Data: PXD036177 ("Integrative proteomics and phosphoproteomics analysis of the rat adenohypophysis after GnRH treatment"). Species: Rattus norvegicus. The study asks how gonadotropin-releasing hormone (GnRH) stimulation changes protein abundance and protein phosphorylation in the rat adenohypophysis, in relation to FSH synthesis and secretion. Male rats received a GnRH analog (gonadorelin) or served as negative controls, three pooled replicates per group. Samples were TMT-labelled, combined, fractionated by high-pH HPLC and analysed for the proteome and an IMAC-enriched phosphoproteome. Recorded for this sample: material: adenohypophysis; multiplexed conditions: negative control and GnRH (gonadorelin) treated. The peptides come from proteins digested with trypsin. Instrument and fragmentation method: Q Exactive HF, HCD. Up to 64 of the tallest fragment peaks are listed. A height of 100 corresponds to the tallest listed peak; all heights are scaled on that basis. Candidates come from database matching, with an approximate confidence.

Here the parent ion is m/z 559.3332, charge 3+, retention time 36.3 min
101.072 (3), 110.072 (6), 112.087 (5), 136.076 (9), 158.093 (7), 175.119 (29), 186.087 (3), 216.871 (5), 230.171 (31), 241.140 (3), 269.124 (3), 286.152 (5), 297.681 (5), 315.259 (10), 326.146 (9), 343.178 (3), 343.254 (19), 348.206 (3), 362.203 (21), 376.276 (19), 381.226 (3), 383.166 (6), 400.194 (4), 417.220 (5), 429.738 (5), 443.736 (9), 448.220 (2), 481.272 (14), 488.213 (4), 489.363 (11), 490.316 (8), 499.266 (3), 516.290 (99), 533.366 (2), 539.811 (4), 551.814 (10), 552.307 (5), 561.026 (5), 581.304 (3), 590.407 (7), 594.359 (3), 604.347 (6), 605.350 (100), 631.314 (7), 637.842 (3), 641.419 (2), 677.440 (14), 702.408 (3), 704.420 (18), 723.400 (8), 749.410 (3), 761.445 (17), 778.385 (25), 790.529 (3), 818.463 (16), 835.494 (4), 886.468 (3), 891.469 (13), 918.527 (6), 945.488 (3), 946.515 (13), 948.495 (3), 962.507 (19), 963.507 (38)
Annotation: 376.276 = y1+ | 489.363 = y2+ | 590.407 = y3+ | 677.440 = y4+ | 790.529 = y5+ | 481.272 = b2+ | 241.140 = b2++ | 594.359 = b3+ | 297.681 = b3++ | 723.400 = b4+ | 362.203 = b4++ | 886.468 = b5+ | 443.736 = b5++ | 110.072 = immonium H | 136.076 = immonium Y | 230.171 = intact tag
Peptide candidates:
1) [TMT6plex]-NHLEYLSTLK[TMT6plex] - 0.99
Mods: a TMT 6/10/11-plex tag on the N-terminus and a TMT 6/10/11-plex tag on K10 | Theoretical neutral mass: 1674.9711 Da | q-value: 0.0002 | Protein match: Amino acid transporter heavy chain SLC3A2 (Slc3a2, Q794F9) | Order not fixed by the main ion series: N1-H2